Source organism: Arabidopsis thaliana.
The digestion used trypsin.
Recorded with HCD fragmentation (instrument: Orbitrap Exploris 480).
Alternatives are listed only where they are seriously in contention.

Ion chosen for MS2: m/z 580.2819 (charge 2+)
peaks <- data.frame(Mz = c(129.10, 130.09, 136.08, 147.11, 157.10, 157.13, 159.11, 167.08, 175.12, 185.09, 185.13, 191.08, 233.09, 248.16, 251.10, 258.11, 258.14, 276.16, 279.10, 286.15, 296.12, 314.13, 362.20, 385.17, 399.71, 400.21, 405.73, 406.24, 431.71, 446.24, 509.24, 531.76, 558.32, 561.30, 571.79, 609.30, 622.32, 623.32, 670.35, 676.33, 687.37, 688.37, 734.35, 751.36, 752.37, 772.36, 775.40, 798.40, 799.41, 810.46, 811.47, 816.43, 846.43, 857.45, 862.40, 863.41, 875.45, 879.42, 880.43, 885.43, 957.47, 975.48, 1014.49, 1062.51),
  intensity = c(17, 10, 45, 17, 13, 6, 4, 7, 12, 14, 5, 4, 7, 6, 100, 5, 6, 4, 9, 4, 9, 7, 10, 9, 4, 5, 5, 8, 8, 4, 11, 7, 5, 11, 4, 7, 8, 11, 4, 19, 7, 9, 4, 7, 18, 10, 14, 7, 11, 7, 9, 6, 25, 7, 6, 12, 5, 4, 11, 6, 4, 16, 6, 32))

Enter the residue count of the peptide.
The peptide is 10 residues long.

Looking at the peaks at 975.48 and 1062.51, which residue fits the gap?
The residue matching the gap of 87.03 is serine (S), residue mass 87.03.

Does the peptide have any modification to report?
No modification to report.

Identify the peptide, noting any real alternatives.
#1 PSEAVDEKER (0.99)

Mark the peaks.
* 157.10 = a2
* 167.08 = b2-H2O
* 175.12 = y1
* 185.09 = b2
* 286.15 = y2-H2O
* 296.12 = b3-H2O
* 314.13 = b3
* 385.17 = b4
* 531.76 = y9^2
* 561.30 = y4
* 676.33 = y5
* 775.40 = y6
* 846.43 = y7
* 957.47 = y8-H2O
* 975.48 = y8
* 1062.51 = y9

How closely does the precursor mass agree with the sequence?
By calculation the m/z is 580.2831, which means an error of -2.1 ppm.

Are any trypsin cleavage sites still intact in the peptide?
missed=1; after K8.